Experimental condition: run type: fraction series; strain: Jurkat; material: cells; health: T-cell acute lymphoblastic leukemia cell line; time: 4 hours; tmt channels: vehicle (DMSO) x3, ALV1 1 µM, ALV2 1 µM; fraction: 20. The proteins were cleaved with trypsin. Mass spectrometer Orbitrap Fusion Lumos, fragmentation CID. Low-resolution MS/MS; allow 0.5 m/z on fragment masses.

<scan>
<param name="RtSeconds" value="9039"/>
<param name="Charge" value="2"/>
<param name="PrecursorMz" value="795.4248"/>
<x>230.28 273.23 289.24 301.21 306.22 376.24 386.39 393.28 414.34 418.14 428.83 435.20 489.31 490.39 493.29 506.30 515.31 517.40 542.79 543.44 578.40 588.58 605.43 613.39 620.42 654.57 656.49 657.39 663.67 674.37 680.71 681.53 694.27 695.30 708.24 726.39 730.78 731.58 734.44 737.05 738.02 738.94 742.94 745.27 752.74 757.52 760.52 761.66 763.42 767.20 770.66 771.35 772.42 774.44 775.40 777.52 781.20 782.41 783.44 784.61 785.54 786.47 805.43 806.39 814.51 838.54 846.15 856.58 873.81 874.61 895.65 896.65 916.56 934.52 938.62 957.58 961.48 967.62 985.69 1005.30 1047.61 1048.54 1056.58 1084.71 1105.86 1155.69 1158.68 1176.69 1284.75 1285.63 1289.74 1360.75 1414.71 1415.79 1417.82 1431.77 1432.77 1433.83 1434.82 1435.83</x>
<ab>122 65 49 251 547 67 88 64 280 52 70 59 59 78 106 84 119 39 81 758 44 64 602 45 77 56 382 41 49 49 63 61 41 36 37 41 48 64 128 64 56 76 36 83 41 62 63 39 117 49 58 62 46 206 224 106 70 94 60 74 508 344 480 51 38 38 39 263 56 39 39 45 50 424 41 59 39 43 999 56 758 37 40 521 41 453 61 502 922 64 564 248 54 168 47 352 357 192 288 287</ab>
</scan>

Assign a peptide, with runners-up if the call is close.
(+229.16)-ALELEAEVAEMR (99%)

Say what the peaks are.
a1	273.23
y2-NH3	289.24
b1	301.21
y2	306.22
a2	386.39
b2	414.34
y3	435.20
y4-NH3	489.31
y4	506.30
a3 or y9-H2O++	515.31
b3	543.44
y5	605.43
b4	656.49
b4 isotope	657.39
y6	734.44
a5	757.52
b5	785.54
y7	805.43
y7 isotope	806.39
b6-H2O	838.54
b6	856.58
y8-H2O	916.56
y8	934.52
a7	957.58
b7-H2O	967.62
b7	985.69
y9	1047.61
y9 isotope	1048.54
b8	1084.71
b9	1155.69
y10-H2O	1158.68
y10	1176.69
b10	1284.75
b10 isotope	1285.63
y11	1289.74
b11	1415.79